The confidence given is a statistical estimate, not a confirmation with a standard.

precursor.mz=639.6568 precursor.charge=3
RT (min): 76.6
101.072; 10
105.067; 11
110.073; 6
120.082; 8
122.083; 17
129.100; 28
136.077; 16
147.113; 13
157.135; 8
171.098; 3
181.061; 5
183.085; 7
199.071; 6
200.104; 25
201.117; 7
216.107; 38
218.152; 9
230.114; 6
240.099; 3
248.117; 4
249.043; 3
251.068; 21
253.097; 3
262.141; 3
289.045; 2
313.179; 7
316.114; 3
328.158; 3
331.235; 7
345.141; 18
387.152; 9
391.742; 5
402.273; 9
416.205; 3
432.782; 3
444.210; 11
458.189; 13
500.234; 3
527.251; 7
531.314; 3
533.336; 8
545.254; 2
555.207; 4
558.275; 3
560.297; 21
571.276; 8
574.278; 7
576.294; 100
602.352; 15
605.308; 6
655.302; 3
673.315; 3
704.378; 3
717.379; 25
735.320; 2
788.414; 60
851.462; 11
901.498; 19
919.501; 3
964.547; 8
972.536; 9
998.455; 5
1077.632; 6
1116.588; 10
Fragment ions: 147.11 is y1 +K, 218.15 is y2 +A, 331.24 is y3 +I, 402.27 is y4 +A, 531.31 is y5 +E, 602.35 is y6 +A, 717.38 is y7 +D, 788.41 is y8 +A, 901.50 is y9 +I, 972.54 is y10 +A, 1116.59 is y12 +GS, 345.14 is b3 +SQE, 444.21 is b4 +V, 545.25 is b5 +T, 673.32 is b6 +Q, 199.07 is b2-NH3, 527.25 is b5-H2O, 655.30 is b6-H2O, 998.46 is b10-H2O, 316.11 is DAE internal, 387.15 is ADAE internal, 101.07 is immonium Q
Hits:
1. SQEVTQQGSAIADAEAIAK (prob. 0.99)
Calculated mass: 1915.9487 Da | Error: -0.1 ppm | Explained intensity: 36% | From protein: Major vault protein (GSPATT00026867001, A0EGV2) | Position in protein: 699-717

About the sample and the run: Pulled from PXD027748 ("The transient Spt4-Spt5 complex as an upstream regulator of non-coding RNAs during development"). Organism of origin: Paramecium tetraurelia. Conditions of this sample: material: whole-cell extract; time: beginning of sexual cycle (meiosis); medium: WGP medium, then starved; extract: anti-FLAG immunoprecipitate. Enzymatic digestion was performed using trypsin. Spectra were acquired on Q Exactive.